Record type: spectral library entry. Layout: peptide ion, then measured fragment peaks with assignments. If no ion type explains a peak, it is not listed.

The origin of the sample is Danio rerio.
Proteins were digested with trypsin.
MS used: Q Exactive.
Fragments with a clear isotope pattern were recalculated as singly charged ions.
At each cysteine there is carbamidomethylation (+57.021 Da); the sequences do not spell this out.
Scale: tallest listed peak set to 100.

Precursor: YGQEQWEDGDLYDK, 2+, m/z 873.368
<peaks>
1397.572 | 9 <y11+>
1251.505 | 27 <y10-NH3+>
1140.483 | 99 <y9+>
954.403 | 53 <y8+>
936.392 | 17 <y8-H2O+>
825.361 | 54 <y7+>
710.333 | 45 <y6+>
589.229 | 8 <b5-NH3+>
538.285 | 45 <y4+>
478.193 | 19 <b4+>
425.204 | 34 <y3+>
349.150 | 51 <b3+>
315.129 | 19 <internal GQE>
262.139 | 48 <y2+>
258.109 | 31 <internal QE>
240.098 | 13 <internal QE-H2O>
230.114 | 8 <internal QE-CO>
221.092 | 26 <b2+>
193.097 | 7 <a2+>
186.087 | 20 <internal GQ>
159.091 | 16 <immonium W>
147.113 | 40 <y1+>
136.076 | 100 <immonium Y>
130.086 | 22 <y1-NH3+>
129.102 | 25 <y1-H2O+>
101.071 | 75 <immonium Q>
</peaks>
Probability: 99%

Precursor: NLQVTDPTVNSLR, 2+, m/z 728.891
<peaks>
1229.650 | 12 <y11+>
1212.616 | 4 <y11-NH3+>
1211.634 | 10 <y11-H2O+>
1101.588 | 30 <y10+>
1002.520 | 44 <y9+>
901.472 | 15 <y8+>
786.445 | 100 <y7+>
489.277 | 6 <y4+>
455.260 | 4 <b4+>
356.192 | 38 <b3+>
341.218 | 8 <internal LQV>
339.165 | 6 <b3-NH3+>
338.183 | 3 <b3-H2O+>
288.203 | 4 <y2+>
242.150 | 5 <internal LQ>
228.134 | 23 <b2+>
211.108 | 3 <b2-NH3+>
201.123 | 3 <internal VT>
200.139 | 46 <a2+>
183.113 | 11 <internal VT-H2O>
175.119 | 8 <y1+>
101.071 | 29 <immonium Q>
</peaks>
Probability: 99%